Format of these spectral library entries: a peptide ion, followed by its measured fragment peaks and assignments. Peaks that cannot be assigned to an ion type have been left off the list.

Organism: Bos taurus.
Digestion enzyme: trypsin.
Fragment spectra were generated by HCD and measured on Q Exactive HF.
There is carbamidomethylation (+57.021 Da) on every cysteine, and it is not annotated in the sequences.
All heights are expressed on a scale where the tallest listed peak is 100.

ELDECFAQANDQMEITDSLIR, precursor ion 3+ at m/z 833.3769
120.081 <19> <F immonium>
175.119 <33> <y1>
200.103 <13> <internal AQ>
215.139 <28> <a2>
244.093 <15> <internal DQ>
245.076 <18> <internal DE>
301.116 <12> <internal AND>
340.152 <12> <b3-18>
405.107 <13> <internal DEC>
429.171 <12> <internal QAND>
469.193 <11> <b4-18>
488.318 <47> <y4>
603.348 <37> <y5>
647.241 <12> <b5>
704.392 <100> <y6>
794.295 <12> <b6>
817.477 <78> <y7>
865.336 <13> <b7>
928.508 <12> <y8-18>
946.518 <86> <y8>
993.388 <10> <b8>
1077.557 <60> <y9>
1188.595 <12> <y10-17>
1205.616 <13> <y10>
1320.647 <11> <y11>
1434.695 <11> <y12>
Match confidence: firm

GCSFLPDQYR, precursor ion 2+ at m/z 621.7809
120.081 <7> <F immonium>
136.075 <3> <Y immonium>
158.092 <2> <y1-17>
175.119 <12> <y1>
190.064 <6> <a2>
207.112 <5> <internal SF-28>
218.059 <16> <b2>
235.108 <6> <internal SF>
287.081 <13> <b3-18>
305.092 <7> <b3>
339.664 <4> <y5(2+)>
341.144 <4> <internal PDQ>
396.207 <2> <y6(2+)>
434.148 <5> <b4-18>
466.241 <20> <y3>
581.268 <5> <y4>
661.291 <8> <y5-17>
678.319 <100> <y5>
791.401 <26> <y6>
938.470 <16> <y7>
1025.503 <35> <y8>
Match confidence: firm